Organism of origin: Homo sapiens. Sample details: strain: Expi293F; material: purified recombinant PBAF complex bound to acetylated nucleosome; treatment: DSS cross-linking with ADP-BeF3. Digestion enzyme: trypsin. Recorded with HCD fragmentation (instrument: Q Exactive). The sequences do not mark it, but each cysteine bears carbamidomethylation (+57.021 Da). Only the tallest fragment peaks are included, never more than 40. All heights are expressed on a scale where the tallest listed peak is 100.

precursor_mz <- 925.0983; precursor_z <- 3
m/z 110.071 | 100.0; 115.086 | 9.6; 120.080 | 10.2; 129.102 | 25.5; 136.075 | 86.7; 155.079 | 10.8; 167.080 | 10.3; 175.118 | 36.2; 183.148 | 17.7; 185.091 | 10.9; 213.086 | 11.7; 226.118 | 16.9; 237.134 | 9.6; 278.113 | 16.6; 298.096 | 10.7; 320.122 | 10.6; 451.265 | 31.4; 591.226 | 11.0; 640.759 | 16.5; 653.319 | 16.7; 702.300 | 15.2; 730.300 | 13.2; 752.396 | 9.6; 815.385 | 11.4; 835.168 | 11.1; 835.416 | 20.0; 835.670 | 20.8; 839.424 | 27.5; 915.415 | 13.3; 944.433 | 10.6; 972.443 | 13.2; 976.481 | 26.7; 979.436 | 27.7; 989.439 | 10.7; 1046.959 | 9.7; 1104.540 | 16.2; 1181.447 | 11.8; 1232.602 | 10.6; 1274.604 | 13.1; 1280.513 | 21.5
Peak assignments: no ion series assigned
Candidate: no peptide assigned